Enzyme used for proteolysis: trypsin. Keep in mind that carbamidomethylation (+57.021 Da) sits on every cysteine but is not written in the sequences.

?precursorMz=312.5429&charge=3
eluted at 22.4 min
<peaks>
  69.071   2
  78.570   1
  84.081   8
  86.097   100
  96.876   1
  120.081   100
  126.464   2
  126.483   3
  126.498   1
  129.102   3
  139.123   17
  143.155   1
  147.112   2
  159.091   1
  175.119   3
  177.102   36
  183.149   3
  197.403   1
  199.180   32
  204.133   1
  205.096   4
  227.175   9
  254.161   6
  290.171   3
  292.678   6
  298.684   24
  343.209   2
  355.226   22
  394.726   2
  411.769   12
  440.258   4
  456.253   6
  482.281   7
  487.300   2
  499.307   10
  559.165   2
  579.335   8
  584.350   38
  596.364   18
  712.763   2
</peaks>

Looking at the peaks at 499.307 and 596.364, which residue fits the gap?
The gap comes to 97.057. The residue that fits is proline (P), residue mass 97.053.

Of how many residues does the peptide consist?
8 residues.

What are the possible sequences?
ILLPPRAR
Estimated confidence: very strong, 99%

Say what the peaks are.
175.119 is y(1); 499.307 is y(4); 596.364 is y(5); 298.684 is y(5)++; 355.226 is y(6)++; 411.769 is y(7)++; 227.175 is b(2); 482.281 is y(4)-NH3; 579.335 is y(5)-NH3; 290.171 is y(5)-NH3++; 199.180 is a(2); 254.161 is internal PR; 86.097 is imm L/I

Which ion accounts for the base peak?
m/z: 86.097 | Ion: imm L/I | Description: the immonium ion of leucine or isoleucine